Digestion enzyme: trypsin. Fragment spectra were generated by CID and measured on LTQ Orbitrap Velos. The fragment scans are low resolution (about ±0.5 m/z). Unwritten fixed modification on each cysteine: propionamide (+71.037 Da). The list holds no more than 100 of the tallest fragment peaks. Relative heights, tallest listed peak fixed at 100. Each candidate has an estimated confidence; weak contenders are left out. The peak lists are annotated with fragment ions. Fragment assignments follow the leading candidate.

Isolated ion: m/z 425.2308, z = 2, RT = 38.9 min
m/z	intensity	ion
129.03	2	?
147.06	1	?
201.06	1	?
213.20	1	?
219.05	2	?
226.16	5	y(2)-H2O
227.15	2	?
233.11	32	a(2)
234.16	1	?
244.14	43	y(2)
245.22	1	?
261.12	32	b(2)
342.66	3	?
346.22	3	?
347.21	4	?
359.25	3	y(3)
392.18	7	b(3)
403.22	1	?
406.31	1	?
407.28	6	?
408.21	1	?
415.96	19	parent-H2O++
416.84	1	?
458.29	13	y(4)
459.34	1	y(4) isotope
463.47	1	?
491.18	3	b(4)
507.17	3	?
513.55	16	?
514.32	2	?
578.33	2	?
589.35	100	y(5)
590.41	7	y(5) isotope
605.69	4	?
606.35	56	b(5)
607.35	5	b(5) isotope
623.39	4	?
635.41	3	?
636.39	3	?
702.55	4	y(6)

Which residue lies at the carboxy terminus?
Lysine (K).

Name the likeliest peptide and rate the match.
FLMVDPK [confident, 99%]